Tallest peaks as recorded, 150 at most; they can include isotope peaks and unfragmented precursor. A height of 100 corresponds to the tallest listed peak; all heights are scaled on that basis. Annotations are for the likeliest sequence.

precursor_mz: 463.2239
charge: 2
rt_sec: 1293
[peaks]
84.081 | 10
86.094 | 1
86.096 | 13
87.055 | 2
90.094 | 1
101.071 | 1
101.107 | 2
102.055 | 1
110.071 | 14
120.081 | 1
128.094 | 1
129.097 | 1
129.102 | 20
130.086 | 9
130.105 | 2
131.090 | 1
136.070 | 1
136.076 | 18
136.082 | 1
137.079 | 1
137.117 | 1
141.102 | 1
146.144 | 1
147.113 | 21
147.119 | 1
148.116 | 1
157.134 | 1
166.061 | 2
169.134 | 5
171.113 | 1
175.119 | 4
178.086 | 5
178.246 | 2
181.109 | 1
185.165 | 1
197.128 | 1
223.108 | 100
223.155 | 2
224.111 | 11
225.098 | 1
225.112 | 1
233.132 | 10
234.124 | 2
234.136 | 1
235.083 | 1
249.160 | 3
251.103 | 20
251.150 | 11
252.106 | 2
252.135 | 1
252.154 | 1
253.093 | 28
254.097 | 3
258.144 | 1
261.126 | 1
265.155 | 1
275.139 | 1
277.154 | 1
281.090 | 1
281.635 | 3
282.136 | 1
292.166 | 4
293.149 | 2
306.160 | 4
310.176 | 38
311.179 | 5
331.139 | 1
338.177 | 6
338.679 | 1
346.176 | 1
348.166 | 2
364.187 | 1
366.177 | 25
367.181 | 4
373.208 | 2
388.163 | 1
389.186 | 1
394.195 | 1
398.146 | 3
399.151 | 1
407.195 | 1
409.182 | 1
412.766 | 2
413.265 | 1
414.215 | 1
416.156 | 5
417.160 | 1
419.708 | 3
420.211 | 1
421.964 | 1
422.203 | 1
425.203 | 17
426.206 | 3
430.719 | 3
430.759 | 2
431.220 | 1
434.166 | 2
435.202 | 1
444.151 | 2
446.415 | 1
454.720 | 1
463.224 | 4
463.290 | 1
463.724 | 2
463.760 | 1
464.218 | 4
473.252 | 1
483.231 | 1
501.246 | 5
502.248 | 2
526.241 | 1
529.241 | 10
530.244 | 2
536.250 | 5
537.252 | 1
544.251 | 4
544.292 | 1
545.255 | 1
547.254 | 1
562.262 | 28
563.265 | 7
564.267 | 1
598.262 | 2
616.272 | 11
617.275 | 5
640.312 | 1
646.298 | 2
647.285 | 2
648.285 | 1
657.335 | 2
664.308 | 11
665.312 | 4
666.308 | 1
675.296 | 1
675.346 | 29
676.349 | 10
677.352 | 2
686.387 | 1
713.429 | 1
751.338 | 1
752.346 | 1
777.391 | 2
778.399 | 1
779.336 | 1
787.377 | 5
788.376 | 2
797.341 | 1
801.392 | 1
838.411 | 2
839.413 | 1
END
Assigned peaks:
y1 +K 147.11
y2 +Y 310.18
y3 +D 425.20
y4 +H 562.26
y4^2 281.64
y5 +L 675.35
y5^2 338.18
y6 +Y 838.41
y6^2 419.71
b2 +SY 251.10
b3 +L 364.19
b4 +H 501.25
b5 +D 616.27
b6 +Y 779.34
y1-H2O 129.10
y1-NH3 130.09
y2-H2O 292.17
y2-NH3 293.15
y3-H2O 407.20
y4-H2O 544.25
y5-H2O 657.34
b3-H2O 346.18
b4-H2O 483.23
b5-H2O 598.26
a2 223.11
a4 473.25
a6 751.34
prec^2 463.22
internal LH-CO 223.16
internal HD-CO 225.10
internal YL-CO 249.16
internal LH 251.15
internal HD 253.09
internal YL 277.15
internal LHD 366.18
internal YLH 414.22
internal HDY 416.16
internal YLHD 529.24
imm(K-NH3) 84.08
imm(L/I) 86.10
imm(K) 101.11
imm(H) 110.07
imm(Y) 136.08
y1-H2O iso1 130.11
y1-NH3 iso1 131.09
imm(Y) iso1 137.08
y1 iso1 148.12
a2 iso1 224.11
a2 iso2 225.11
b2 iso1 252.11
internal LH iso1 252.15
internal HD iso1 254.10
y4^2 iso1 282.14
y2 iso1 311.18
y5^2 iso1 338.68
internal LHD iso1 367.18
internal HDY iso1 417.16
y6^2 iso1 420.21
y3 iso1 426.21
prec^2 iso1 463.72
b4 iso1 502.25
internal YLHD iso1 530.24
y4-H2O iso1 545.26
y4 iso1 563.27
y4 iso2 564.27
b5 iso1 617.28
y5 iso1 676.35
y5 iso2 677.35
a6 iso1 752.35
y6 iso1 839.41
Ranked matches:
- SYLHDYK [99%]
Calculated monoisotopic mass: 924.4341 Da
Precursor mass error: -1.0 ppm
Intensity explained: 79%
Backbone bonds with an ion: 6 of 6
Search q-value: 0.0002
Precursor neutral mass: 924.433 Da

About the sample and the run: The sample analysed here came from Prevotella intermedia ATCC 25611 = DSM 20706. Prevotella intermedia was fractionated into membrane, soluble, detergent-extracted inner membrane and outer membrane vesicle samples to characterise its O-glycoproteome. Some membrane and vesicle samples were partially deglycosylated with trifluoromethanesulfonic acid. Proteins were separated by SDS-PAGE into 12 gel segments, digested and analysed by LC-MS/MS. Experimental condition: strain: ATCC 25611. Digestion was done with trypsin. Precursors were fragmented using HCD; instrument: Orbitrap Fusion Lumos.